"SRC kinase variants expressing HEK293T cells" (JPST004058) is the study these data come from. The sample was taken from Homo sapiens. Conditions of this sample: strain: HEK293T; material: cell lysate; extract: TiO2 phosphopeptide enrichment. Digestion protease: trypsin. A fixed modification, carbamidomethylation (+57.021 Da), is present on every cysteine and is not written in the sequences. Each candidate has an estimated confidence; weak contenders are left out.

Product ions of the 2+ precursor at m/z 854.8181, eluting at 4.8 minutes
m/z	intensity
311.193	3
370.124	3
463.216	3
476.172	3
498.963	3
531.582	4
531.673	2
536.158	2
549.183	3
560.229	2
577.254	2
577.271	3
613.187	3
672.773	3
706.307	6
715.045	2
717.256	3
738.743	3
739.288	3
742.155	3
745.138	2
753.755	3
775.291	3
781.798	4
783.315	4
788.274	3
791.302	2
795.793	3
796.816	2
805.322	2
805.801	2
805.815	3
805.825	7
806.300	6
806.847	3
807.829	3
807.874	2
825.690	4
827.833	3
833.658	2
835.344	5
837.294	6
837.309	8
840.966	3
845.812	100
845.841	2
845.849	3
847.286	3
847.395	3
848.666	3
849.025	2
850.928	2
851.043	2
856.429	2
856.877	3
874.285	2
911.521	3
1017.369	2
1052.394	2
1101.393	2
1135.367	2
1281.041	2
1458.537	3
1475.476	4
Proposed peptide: EEEDY(ph)KEENNDSK
Est. probability: 90%
Also possible: nothing close
Mods: phosphorylation on Y5
Calculated monoisotopic mass: 1707.6149 Da
Protein's organism: Homo sapiens
Neutral mass: 1707.622 Da
Order not shown by the fragments: E1-K6, N10-D11, S12-K13
Explained peaks: 370.124 [b3-H2O+], 463.216 [y4+], 560.229 [y5-NH3+], 577.254 [y5+], 706.307 [y6+], 717.256 [y11-NH3++], 805.825 [prec-H3PO4++], 835.344 [y7+], 845.812 [prec-H2O++], 874.285 [b6+], 1475.476 [b11+]